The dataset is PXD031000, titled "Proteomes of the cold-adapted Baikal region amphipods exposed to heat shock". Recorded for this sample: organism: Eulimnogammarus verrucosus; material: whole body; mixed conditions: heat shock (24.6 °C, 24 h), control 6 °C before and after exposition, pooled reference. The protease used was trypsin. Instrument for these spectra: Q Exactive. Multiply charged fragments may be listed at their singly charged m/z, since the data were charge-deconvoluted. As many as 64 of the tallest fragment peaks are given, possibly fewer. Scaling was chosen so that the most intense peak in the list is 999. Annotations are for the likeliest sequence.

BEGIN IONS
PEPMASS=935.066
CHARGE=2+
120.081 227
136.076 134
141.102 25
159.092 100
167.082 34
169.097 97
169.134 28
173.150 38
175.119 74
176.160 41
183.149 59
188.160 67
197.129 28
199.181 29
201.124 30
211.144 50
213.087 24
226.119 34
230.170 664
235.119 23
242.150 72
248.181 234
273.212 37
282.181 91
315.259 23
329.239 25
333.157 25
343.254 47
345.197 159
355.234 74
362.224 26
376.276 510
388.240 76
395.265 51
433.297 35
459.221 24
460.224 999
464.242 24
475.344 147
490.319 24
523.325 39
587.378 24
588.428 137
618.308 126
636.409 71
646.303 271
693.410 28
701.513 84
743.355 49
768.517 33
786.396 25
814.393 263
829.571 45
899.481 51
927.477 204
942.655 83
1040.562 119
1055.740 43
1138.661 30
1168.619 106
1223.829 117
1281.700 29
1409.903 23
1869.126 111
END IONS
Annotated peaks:
- 376.276: y1
- 475.344: y2
- 588.428: y3
- 701.513: y4
- 829.571: y5
- 942.655: y6
- 1055.740: y7
- 1223.829: y9
- 1409.903: y10
- 345.197: b1
- 460.224: b2
- 646.303: b3
- 743.355: b4
- 814.393: b5
- 927.477: b6
- 1040.562: b7
- 1168.619: b8
- 1281.700: b9
- 618.308: a3
- 786.396: a5
- 899.481: a6
- 1869.126: precursor
- 141.102: int(PA-CO)
- 169.097: int(PA)
- 242.150: int(LQ)
- 282.181: int(PAL)
- 355.234: int(LLQ)
- 395.265: int(PALL)
- 523.325: int(PALLQ)
- 636.409: int(PALLQI)
- 159.092: immonium W
- 230.170: tag ion
Candidates:
- [TMT6plex]-DDWPALLQILVK[TMT6plex] (99%)
PTMs: a TMT 6/10/11-plex tag on the N-terminus and a TMT 6/10/11-plex tag on K12; Theoretical neutral mass: 1868.1177 Da; Matched intensity: 75%; Cleavages seen: 11 of 11; Measured neutral mass: 1868.117 Da; Residues whose order the peaks leave open: none